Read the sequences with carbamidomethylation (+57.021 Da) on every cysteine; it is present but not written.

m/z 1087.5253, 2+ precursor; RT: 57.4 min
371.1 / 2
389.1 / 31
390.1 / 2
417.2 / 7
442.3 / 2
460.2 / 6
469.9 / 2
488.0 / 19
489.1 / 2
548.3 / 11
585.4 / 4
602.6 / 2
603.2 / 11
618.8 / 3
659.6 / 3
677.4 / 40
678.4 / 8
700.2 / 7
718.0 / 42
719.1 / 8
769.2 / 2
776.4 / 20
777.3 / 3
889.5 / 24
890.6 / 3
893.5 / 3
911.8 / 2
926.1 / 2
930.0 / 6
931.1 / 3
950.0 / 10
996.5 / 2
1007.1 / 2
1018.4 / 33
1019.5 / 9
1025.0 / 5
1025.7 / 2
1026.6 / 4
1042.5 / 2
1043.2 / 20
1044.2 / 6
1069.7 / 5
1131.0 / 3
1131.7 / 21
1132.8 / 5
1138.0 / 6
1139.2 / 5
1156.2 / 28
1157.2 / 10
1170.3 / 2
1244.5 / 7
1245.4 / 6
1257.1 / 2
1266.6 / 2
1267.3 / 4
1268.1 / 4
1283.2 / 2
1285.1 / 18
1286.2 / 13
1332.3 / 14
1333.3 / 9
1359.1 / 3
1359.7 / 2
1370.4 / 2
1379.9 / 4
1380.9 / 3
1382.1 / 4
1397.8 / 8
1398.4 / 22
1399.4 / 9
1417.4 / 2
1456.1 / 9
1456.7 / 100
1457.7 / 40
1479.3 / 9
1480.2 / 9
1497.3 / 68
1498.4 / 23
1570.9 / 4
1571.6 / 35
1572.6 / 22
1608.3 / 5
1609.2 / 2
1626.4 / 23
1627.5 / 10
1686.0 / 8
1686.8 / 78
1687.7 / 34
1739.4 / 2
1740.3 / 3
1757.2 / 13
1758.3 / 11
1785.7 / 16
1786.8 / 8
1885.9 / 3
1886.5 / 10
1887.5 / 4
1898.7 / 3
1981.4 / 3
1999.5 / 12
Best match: CDLVDDPDLLELVEMEIR
How sure: 50%
Also possible: CDLVDDPDLIELVEMEIR - 50%
Leucine and isoleucine cannot be told apart here.
Explained peaks under the best match:
1456.7 y(12)
1686.8 y(14)
1497.3 b(13)
718.0 b(6)
1457.7 y(12) 13C
677.4 y(5)
1571.6 y(13)
1687.7 y(14) 13C
1018.4 y(8)
389.1 b(3)
1156.2 b(10)
889.5 y(7)
1498.4 b(13) 13C
1626.4 b(14)
1572.6 y(13) 13C
1398.4 b(12)
1131.7 y(9)
1043.2 b(9)
776.4 y(6)
488.0 b(4)
1785.7 y(15)
603.2 b(5)
548.3 y(4)
950.0 y(16)^2+
1157.2 b(10) 13C
1627.5 b(14) 13C
1886.5 b(16)
1019.5 y(8) 13C
1399.4 b(12) 13C
719.1 b(6) 13C
1786.8 y(15) 13C
678.4 y(5) 13C
1244.5 y(10)
700.2 b(6)-18
417.2 y(3)
930.0 b(8)
1245.4 y(10) 13C
460.2 a(4)
1044.2 b(9) 13C
1132.8 y(9) 13C
1267.3 b(11)-18
1887.5 b(16) 13C
1268.1 b(11)-18 13C
890.6 y(7) 13C
777.3 y(6) 13C
931.1 b(8) 13C
893.5 y(15)^2+
1898.7 y(16)
390.1 b(3) 13C
469.9 b(4)-18
489.1 b(4) 13C
371.1 b(3)-18

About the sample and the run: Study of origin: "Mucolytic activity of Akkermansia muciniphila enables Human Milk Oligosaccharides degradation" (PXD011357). Material from Akkermansia muciniphila ATCC BAA-835 was analysed. Sample details: strain: Muc T (ATCC BAA-835); material: cells; genotype: wild type; medium: basal medium with 0.5% purified mucin; time: 15 h. Protein digestion was performed with trypsin. Note that the data were acquired on LTQ Orbitrap with CID fragmentation. Low-resolution MS/MS; allow 0.5 m/z on fragment masses.